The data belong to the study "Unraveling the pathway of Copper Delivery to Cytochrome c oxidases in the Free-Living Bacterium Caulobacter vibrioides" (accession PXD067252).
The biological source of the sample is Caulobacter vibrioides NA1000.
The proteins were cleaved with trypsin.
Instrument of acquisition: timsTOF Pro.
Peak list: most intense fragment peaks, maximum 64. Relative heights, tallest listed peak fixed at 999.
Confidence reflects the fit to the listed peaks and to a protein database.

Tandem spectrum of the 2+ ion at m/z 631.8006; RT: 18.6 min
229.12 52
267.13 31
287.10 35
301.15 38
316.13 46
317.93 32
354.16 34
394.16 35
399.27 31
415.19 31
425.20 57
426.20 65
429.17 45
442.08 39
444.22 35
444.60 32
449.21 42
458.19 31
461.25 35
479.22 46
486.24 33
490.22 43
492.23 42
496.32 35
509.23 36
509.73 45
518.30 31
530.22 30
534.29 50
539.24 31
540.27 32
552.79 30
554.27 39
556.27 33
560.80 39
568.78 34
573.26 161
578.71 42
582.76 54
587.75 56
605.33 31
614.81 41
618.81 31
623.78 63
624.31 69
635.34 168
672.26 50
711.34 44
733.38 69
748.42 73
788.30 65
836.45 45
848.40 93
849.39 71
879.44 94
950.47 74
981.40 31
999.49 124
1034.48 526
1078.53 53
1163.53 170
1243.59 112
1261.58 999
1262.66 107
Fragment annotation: 229.12 = b2 | 415.19 = b3 | 509.23 = y8-NH3++ | 509.73 = y8-NH3++ isotope | 530.22 = b4 | 573.26 = y9-H2O++ | 733.38 = y6 | 788.30 = b6 | 848.40 = y7 | 1034.48 = y8 | 1163.53 = y9
Candidates:
* VEWDEEKAEK | 99%
Modifications: none; Monoisotopic mass: 1261.5826 Da; Mass error: +3.2 ppm; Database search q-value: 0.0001; Protein match: Aerobic-type carbon monoxide dehydrogenase, large subunit CoxL (CCNA_00021, A0A0H3C4A2); Neutral mass: 1261.587 Da; Order not shown by the fragments: K7-K10